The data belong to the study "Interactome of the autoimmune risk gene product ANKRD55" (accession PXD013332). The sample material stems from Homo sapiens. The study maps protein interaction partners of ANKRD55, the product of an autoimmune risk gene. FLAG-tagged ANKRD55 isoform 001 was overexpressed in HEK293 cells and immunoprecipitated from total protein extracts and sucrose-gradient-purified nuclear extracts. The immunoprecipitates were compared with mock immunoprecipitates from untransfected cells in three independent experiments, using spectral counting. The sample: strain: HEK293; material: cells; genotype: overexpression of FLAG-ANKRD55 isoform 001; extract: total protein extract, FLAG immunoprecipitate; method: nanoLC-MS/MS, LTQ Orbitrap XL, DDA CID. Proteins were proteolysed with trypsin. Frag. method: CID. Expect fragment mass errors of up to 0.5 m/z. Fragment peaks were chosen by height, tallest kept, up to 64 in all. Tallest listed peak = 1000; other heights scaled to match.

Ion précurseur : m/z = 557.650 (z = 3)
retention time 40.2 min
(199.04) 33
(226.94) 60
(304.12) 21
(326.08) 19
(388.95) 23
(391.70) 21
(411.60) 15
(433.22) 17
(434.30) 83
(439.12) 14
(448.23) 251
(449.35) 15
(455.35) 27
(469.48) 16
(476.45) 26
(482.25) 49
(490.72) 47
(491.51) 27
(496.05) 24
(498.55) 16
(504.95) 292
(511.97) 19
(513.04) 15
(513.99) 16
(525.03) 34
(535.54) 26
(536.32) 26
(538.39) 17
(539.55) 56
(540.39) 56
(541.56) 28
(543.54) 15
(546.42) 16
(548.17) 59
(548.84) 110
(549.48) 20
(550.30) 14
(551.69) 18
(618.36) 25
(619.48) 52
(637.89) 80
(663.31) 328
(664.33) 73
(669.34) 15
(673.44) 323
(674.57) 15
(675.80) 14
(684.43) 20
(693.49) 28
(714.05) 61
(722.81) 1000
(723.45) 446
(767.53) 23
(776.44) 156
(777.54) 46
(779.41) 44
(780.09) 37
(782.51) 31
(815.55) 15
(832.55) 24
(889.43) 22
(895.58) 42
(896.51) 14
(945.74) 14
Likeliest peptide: no confident match
Neutral mass: 1669.928 Da